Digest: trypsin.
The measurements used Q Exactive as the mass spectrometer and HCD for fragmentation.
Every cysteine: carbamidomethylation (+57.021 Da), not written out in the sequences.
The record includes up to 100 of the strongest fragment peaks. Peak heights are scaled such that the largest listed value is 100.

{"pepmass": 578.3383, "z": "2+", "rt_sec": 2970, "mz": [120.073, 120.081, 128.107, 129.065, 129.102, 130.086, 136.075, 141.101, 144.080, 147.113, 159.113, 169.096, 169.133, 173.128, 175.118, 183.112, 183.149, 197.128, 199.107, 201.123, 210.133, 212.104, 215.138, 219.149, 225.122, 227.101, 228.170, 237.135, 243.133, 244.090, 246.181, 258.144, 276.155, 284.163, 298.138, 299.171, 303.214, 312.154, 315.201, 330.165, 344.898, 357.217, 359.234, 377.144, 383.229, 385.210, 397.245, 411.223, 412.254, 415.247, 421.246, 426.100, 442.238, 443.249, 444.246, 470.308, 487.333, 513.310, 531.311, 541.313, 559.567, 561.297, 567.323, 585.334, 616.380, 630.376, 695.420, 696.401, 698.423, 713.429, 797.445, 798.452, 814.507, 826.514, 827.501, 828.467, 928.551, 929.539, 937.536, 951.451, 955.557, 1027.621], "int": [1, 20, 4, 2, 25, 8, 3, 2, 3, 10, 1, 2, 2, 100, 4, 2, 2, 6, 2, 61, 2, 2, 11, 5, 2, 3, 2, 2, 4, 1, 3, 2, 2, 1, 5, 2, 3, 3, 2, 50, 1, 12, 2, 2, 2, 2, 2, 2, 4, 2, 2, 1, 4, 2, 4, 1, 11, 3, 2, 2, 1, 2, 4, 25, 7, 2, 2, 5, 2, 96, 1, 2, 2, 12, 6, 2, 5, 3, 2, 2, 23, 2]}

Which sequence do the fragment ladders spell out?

For the precursor at m/z 578.3383 in charge state 2+, the neutral mass is 1154.662 Da.

From the C-terminus, the y series, with water plus one proton (19.018) as its origin:
y1 147.113: +128.095 = K
y2 303.214: +156.101 = R
y4 487.333: +184.119 = possibly A + L/I
y5 616.380: +129.047 = E
y6 713.429: +97.049 = P
y7 826.514: +113.085 = L/I
y8 955.557: +129.043 = E
MH+ exceeds the last y ion by 200.11, corresponding to possibly L/I + S, or T + V

b series | from N-terminus | start H+ (1.007):
b2 201.123: +200.116 = possibly L/I + S, or T + V
b3 330.165: +129.042 = E
b4 443.249: +113.084 = L/I

Putting the steps together: [200.116 Da]ELPE[184.119 Da]RK. This is not a full sequence. Leu and Ile weigh the same, so both are written L.

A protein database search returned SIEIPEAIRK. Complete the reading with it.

200.116 Da is SI, whose residues add up to 200.116.
184.119 Da is AI, whose residues add up to 184.121.
Total: 1154.666 Da calculated, 1154.662 Da from the precursor.

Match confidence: 0.99
Interpreted peaks:
ion	m/z
y1	147.113
y2	303.214
y4	487.333
y5	616.380
y6	713.429
y6²⁺	357.217
y7	826.514
y8	955.557
b2	201.123
b3	330.165
b4	443.249
y1-H2O	129.102
y1-NH3	130.086
y4-NH3	470.308
y6-H2O	695.420
y6-NH3	696.401
y8-H2O	937.536
b2-H2O	183.112
b3-H2O	312.154
a2	173.128
internal PE-CO	199.107
internal IE-CO	215.138
internal IE-H2O	225.122
internal PE	227.101
internal IE	243.133
internal PEA	298.138
internal IPEA	411.223
internal PEAIR	567.323